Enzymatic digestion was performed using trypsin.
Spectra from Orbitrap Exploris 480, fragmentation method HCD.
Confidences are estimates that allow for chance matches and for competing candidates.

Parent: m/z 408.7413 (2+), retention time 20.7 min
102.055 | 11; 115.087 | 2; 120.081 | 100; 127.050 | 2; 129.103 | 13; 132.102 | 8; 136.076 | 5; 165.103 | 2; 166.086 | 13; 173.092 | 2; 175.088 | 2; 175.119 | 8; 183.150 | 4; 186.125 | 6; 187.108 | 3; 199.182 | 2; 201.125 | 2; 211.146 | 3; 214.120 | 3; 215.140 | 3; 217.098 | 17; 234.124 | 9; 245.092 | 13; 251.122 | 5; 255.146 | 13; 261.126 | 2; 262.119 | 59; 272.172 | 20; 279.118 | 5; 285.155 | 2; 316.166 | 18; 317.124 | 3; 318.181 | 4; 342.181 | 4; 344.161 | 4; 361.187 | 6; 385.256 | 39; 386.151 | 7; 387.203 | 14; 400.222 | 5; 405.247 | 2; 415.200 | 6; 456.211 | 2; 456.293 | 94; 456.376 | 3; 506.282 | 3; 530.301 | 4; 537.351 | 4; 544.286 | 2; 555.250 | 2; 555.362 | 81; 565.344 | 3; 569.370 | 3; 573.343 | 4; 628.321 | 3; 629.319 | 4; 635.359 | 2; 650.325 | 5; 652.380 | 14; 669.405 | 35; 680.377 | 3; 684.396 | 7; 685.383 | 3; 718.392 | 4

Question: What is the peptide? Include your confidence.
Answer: FNVALPR
ID confidence: almost certain
Next best: n/a

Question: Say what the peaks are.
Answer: 120.081 imm(F), 175.119 y1, 183.150 int LP-CO, 186.125 int NV-CO, 211.146 int LP, 214.120 int NV, 234.124 a2, 245.092 b2-NH3, 255.146 y2-NH3, 262.119 b2, 272.172 y2, 285.155 int NVA, 344.161 b3-NH3, 361.187 b3, 385.256 y3, 415.200 b4-NH3, 456.293 y4, 555.362 y5, 652.380 y6-NH3, 669.405 y6

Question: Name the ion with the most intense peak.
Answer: Ion imm(F) is the peak at m/z 120.081: the immonium ion of phenylalanine.